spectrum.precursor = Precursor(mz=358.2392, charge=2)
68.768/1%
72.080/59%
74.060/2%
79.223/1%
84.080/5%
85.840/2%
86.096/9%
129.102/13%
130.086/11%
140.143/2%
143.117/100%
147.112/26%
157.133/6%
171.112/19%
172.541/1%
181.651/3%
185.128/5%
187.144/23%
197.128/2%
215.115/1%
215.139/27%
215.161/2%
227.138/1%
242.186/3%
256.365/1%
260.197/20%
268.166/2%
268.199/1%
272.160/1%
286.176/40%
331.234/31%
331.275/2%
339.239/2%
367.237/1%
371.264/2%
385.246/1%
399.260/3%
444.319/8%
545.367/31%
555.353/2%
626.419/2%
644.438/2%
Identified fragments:
- 147.112: y1
- 260.197: y2
- 331.234: y3
- 444.319: y4
- 545.367: y5
- 644.438: y6
- 171.112: b2
- 272.160: b3
- 385.246: b4
- 129.102: y1-H2O
- 130.086: y1-NH3
- 242.186: y2-H2O
- 626.419: y6-H2O
- 367.237: b4-H2O
- 143.117: a2
- 157.133: int(IA-CO)
- 185.128: int(IA)
- 187.144: int(TI-CO)
- 197.128: int(TI-H2O)
- 215.139: int(TI)
- 268.166: int(TIA-H2O)
- 286.176: int(TIA)
- 399.260: int(TIAL)
- 72.080: immonium V
- 74.060: immonium T
- 84.080: immonium K-NH3
- 86.096: immonium L/I
Best match: AVTIALK
Chance of being right: 99%
PTMs: none
Elemental formula: C33H62N8O9
Calculated mass: 714.4640 Da
Precursor error: -0.2 ppm
Intensity explained: 95%
Bond coverage: 6 of 6
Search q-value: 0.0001
Precursor neutral mass: 714.464 Da

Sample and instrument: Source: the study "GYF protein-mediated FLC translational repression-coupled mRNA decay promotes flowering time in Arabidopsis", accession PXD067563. This one is from Arabidopsis thaliana. Conditions of this sample: material: seedlings; time: 1 week old; genotype: wild type; treatment: GFP-Trap pull-down; extract: GFP-Trap immunoprecipitate, on-bead digest. Cleaved with trypsin. Which instrument and fragmentation? Orbitrap Eclipse and HCD.